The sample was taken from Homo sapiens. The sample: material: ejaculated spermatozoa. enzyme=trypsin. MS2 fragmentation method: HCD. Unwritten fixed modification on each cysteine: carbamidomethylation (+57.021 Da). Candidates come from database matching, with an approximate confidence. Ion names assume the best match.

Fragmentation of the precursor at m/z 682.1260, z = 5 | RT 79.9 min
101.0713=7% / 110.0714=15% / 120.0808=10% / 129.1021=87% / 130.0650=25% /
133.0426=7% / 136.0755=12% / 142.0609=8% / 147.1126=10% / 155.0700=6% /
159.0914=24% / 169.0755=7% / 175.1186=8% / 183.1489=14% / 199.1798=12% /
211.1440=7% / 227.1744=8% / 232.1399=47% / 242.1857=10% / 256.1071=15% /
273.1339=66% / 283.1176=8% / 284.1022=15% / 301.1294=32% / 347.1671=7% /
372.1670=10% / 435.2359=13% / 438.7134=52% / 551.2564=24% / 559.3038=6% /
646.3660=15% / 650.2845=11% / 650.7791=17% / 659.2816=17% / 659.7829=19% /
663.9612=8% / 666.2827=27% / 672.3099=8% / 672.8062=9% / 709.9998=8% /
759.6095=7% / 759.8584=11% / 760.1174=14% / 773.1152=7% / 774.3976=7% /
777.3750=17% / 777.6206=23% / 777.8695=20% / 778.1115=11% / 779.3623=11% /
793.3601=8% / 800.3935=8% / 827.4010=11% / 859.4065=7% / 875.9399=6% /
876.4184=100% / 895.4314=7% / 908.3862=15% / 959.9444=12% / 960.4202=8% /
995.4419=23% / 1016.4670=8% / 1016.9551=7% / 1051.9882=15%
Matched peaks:
175.1186	y1
232.1399	y2
347.1671	y3
551.2564	y5
666.2827	y6
779.3623	y7
876.4184	y8
438.7134	y8^2+
559.3038	y10^2+
709.9998	y19^3+
301.1294	b2
372.1670	b3
995.4419	b18^2+
663.9612	b18^3+
283.1176	b2-H2O
284.1022	b2-NH3
273.1339	a2
183.1489	internal PI-CO
211.1440	internal PI
242.1857	internal LK
101.0713	imm. Q
110.0714	imm. H
120.0808	imm. F
136.0755	imm. Y
159.0914	imm. W
Match: NWAGTGHSLQQVTGHDHYNADLKPIDGFN(deam)GR (fairly confident)
Formula: C148H216N46O48; Precursor error: +1.8 ppm; Cleavages seen: 12 of 30; Protein: Sperm microtubule associated protein 1 (SPMAP1, A8MV24); Location: 98-128; Organism: Homo sapiens; Precursor neutral mass: 3405.594 Da; Order taken from the database: N1-W2, G4-V12, T13-Y18, N19-D21, L22-K23, G27-F28